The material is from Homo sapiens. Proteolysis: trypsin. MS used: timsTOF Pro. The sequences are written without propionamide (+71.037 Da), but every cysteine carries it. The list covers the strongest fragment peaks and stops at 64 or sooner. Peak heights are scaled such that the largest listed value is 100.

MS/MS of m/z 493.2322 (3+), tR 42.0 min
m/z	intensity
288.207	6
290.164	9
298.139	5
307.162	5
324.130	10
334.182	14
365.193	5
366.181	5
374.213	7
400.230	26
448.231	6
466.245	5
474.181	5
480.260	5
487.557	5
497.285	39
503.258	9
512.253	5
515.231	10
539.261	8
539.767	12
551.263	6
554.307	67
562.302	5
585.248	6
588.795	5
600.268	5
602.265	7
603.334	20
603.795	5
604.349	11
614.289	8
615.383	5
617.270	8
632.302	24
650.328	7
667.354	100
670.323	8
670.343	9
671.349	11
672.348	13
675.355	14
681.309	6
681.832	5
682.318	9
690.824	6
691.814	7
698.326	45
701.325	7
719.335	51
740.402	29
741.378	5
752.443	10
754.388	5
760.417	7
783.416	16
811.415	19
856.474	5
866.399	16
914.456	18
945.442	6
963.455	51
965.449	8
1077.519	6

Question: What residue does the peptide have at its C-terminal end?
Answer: It is arginine (R).

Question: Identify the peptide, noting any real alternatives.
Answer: PCDKPFSEEQAR (firm)

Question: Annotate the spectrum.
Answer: {"y8": 963.455, "y6": 719.335, "y5": 632.302, "y7": 866.399, "b4": 515.231, "y4": 503.258, "y5-H2O": 614.289, "y3": 374.213, "y6-H2O": 701.325, "y8-H2O": 945.442, "y11 2+": 690.824, "parent-NH3 3+": 487.557, "y10 2+": 603.795}

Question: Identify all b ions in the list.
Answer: b4.

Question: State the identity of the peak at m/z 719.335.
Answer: For m/z 719.335, the assignment is y6: the last 6 residues (SEEQAR), charge 1+.

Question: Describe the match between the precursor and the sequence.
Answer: Compared with the calculated m/z (493.2295), the error amounts to +5.4 ppm.

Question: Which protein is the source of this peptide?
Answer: Calcium/calmodulin-dependent protein kinase kinase 1 (CAMKK1, Q8N5S9), residues 242 to 253.